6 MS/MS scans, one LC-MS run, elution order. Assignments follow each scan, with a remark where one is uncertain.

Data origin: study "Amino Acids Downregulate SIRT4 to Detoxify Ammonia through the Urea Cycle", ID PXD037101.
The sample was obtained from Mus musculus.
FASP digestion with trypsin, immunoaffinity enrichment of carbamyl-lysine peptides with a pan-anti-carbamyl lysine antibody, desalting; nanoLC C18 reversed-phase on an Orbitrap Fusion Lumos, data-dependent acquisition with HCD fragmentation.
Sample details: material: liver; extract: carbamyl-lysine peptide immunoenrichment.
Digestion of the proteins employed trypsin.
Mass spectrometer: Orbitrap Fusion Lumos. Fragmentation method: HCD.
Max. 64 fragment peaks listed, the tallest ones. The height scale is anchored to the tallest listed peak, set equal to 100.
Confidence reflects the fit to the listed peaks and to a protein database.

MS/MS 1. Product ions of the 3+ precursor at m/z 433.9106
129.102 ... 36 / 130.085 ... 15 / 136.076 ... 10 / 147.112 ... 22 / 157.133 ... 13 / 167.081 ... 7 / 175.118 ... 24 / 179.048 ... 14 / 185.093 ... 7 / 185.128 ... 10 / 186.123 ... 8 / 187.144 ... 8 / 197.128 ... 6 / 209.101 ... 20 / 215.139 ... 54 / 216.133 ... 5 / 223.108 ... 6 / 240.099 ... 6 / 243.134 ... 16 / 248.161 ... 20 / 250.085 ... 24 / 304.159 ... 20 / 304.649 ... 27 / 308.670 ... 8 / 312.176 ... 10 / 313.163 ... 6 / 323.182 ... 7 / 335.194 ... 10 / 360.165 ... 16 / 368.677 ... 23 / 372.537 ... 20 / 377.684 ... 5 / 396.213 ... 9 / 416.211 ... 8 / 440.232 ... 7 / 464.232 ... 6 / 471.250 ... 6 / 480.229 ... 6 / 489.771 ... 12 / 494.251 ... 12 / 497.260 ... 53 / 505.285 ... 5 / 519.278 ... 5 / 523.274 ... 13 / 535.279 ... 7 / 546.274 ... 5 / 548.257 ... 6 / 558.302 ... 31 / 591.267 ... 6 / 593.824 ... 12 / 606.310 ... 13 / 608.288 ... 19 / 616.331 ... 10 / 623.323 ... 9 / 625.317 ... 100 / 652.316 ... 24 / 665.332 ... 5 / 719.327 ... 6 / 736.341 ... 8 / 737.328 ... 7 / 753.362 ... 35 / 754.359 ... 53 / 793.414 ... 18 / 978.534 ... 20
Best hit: LAHK[+57.0215]YRPETK (confidence 0.75)
Observed mass: 1298.710 Da
What each peak is:
129.10 y1-H2O
130.09 y1-NH3
136.08 imm. Y
147.11 y1
157.13 a2
185.13 b2
248.16 y2
372.54 y8+++
396.21 y9+++
489.77 y7++
558.30 y8++
593.82 y9++
793.41 y6
978.53 y7

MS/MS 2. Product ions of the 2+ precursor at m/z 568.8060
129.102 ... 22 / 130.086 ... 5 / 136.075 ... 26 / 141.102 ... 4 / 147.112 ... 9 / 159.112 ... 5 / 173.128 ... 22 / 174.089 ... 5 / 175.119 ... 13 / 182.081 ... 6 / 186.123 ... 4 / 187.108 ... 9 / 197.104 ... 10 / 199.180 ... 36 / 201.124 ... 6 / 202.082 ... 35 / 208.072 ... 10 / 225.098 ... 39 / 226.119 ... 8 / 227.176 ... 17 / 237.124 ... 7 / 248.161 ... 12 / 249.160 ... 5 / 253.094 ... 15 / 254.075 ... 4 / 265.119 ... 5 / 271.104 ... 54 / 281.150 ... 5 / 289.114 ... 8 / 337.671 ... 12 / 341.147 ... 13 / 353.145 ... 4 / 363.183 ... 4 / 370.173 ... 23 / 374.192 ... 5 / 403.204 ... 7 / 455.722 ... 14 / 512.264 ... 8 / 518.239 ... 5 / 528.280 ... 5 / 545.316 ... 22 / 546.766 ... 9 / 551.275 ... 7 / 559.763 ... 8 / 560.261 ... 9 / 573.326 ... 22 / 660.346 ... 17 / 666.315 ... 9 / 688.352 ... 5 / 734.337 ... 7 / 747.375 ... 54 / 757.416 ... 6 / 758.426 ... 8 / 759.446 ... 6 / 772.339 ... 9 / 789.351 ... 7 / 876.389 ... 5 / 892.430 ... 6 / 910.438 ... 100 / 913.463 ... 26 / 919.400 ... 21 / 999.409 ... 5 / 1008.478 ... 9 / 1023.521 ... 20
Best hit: ILYSDQK[+57.0215]GR (confidence 0.70)
Observed mass: 1135.597 Da
What each peak is:
136.08 imm. Y
175.12 y1
199.18 a2
227.18 b2
374.19 y6++
455.72 y7++
512.26 y8++
545.32 y4
660.35 y5
747.38 y6
892.43 y7-H2O
910.44 y7
1023.52 y8

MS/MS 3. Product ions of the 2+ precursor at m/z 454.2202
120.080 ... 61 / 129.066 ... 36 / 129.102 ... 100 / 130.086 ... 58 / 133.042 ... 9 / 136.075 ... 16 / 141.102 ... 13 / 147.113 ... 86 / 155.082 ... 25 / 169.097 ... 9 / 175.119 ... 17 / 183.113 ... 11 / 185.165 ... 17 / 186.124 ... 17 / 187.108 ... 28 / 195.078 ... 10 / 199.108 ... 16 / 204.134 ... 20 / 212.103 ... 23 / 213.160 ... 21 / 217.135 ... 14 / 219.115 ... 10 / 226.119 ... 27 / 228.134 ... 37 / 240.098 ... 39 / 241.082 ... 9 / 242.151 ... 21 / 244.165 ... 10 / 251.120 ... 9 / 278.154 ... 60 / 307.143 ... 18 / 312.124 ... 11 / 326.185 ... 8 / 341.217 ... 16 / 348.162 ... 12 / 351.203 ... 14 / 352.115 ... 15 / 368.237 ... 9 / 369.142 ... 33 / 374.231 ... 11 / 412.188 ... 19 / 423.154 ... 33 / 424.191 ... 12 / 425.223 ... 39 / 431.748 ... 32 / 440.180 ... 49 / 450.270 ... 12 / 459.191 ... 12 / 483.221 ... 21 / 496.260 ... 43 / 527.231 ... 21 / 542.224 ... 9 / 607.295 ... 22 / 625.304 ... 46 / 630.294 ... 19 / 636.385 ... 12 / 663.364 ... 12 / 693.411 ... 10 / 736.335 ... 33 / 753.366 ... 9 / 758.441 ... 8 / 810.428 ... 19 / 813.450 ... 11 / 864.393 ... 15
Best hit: AT[-18.0106]QEAFMK (confidence 0.90)
Formula: C40H62N10O12S
Calculated monoisotopic mass: 906.4269 Da
Observed mass: 906.426 Da
What each peak is:
120.08 imm. F
129.10 y1-H2O
130.09 y1-NH3
147.11 y1
155.08 b2
278.15 y2
412.19 b4
425.22 y3
483.22 b5
496.26 y4
607.30 y5-H2O
625.30 y5
630.29 b6
736.34 y6-NH3
753.37 y6

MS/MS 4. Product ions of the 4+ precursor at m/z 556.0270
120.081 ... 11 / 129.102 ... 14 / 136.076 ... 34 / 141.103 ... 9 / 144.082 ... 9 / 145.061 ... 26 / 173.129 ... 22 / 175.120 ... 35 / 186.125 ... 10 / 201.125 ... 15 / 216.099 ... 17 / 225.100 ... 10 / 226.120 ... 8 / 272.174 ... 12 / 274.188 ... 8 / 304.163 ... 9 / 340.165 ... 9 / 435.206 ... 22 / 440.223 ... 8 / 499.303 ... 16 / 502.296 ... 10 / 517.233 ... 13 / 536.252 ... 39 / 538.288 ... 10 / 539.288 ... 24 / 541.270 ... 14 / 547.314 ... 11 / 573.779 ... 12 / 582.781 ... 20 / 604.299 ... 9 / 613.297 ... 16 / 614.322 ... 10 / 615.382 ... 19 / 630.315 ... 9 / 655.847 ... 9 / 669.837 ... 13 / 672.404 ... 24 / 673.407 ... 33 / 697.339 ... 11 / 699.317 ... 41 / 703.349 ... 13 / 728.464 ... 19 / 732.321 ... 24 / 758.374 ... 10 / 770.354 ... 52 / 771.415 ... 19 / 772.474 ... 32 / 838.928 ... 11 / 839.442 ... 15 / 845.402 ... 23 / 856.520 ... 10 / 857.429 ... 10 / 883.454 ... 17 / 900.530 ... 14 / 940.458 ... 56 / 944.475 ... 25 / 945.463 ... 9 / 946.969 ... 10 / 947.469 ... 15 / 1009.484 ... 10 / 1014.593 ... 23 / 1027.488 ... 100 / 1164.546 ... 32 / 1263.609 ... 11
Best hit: ISGASEK[+57.0215]DIVHSGLAYTMER (confidence 0.70)
Observed mass: 2220.079 Da
What each peak is:
136.08 imm. Y
145.06 int(SG)
173.13 a2
175.12 y1
201.13 b2
216.10 int(SGA)
225.10 int(HS)
304.16 y2
435.21 y3
536.25 y4
573.78 y10-H2O++
582.78 y10++
669.84 b13++
699.32 y5
703.35 y19+++
770.35 y6
838.93 y14++
845.40 b8
940.46 y8
946.97 y16++
947.47 y16++ M+1
1009.48 y9-H2O
1027.49 y9
1164.55 y10
1263.61 y11

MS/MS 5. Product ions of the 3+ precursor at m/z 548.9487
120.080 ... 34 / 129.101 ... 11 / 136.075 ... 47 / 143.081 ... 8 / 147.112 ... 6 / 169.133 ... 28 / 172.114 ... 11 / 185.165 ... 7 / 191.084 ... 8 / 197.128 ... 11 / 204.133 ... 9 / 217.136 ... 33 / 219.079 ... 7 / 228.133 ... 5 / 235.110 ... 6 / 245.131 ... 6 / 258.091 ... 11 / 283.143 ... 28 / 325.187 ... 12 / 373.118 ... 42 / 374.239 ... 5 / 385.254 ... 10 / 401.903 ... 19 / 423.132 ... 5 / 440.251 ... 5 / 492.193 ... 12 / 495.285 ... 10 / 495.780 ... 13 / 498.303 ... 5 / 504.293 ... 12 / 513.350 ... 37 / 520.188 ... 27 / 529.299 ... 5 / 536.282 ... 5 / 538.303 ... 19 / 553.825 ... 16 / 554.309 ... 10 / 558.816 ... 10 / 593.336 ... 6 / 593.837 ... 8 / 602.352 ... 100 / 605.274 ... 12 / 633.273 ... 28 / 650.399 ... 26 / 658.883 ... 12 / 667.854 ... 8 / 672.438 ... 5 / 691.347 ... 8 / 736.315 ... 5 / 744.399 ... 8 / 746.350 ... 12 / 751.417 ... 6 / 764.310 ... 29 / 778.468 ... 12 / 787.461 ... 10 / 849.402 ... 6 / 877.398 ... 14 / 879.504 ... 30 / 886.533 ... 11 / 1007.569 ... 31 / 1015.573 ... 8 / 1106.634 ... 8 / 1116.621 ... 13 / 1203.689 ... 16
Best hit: YFSMTEVDK[+57.0215]LGIGK (confidence 0.70)
Observed mass: 1643.824 Da
What each peak is:
120.08 imm. F
129.10 y1-H2O
136.08 imm. Y
147.11 y1
204.13 y2
283.14 a2
374.24 y4
558.82 y10++
667.85 y12++
672.44 y6
787.46 y7
886.53 y8
1015.57 y9
1116.62 y10

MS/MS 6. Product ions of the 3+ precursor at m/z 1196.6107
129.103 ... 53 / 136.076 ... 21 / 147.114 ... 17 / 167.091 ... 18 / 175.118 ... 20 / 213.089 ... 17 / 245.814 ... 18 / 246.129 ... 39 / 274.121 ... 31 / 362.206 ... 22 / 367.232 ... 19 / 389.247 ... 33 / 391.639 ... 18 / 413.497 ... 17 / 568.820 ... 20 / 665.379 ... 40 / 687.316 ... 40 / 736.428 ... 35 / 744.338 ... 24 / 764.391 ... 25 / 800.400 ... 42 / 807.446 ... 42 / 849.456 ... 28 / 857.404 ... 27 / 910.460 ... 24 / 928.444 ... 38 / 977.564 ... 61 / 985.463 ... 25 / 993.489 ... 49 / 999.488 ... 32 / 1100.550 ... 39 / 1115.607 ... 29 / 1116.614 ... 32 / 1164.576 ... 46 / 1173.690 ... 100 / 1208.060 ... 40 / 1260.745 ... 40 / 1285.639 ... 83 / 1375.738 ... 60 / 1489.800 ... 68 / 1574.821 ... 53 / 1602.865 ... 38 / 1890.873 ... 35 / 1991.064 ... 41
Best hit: ESGYLHIQATK[+57.0215]PDTVGC[+57.0215]ALNDSPVGLAAYILEK (confidence 0.70)
Observed mass: 3586.810 Da
What each peak is:
129.10 y1-H2O
136.08 imm. Y
147.11 y1
213.09 int(PD)
367.23 int(PVGL)
389.25 y3
665.38 y5
687.32 b6
736.43 y6
800.40 b7
807.45 y7
910.46 b8-H2O
928.44 b8
977.56 y9
993.49 b18++
999.49 b9
1100.55 b10
1173.69 y11
1208.06 b22++
1260.75 y12
1285.64 b11
1375.74 y13
1489.80 y14
1602.87 y15